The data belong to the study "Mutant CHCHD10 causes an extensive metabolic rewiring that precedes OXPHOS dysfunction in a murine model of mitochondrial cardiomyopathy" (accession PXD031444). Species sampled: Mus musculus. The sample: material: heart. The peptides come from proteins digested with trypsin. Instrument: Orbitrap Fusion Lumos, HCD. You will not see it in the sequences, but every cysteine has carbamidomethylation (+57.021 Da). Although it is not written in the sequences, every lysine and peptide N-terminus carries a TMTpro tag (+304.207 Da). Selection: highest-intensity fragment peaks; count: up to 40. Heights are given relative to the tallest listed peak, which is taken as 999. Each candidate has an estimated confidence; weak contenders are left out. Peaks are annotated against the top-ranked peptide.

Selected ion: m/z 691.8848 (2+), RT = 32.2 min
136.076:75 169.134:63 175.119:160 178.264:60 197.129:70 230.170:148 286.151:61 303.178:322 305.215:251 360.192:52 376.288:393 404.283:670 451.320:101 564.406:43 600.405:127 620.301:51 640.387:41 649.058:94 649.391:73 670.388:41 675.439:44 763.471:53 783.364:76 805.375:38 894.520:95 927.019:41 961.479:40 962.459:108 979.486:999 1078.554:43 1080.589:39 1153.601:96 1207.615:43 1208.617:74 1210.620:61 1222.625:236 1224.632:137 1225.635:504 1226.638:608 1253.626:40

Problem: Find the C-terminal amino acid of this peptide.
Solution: Arginine, symbol R.

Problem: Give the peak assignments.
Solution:
- 175.119: y(1)+
- 303.178: y(2)+
- 620.301: y(5)+
- 783.364: y(6)+
- 979.486: y(8)+
- 404.283: b(1)+
- 600.405: b(3)+
- 763.471: b(4)+
- 1080.589: b(7)+
- 286.151: y(2)-NH3+
- 961.479: y(8)-H2O+
- 962.459: y(8)-NH3+
- 376.288: a(1)+
- 169.134: internal PV-CO
- 197.129: internal PV
- 360.192: internal PVY
- 136.076: immonium Y
- 305.215: cleaved tag

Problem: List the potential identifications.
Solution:
* VPVYSTEQR 99%

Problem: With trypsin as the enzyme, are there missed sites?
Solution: Count: 0.

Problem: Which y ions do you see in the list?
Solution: y1, y2, y5, y6 and y8.

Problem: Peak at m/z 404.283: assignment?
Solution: The peak at m/z 404.283 is assigned to b(1)+, which represents the first residue (V), charge 1+.

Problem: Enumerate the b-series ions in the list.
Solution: b1, b3, b4 and b7.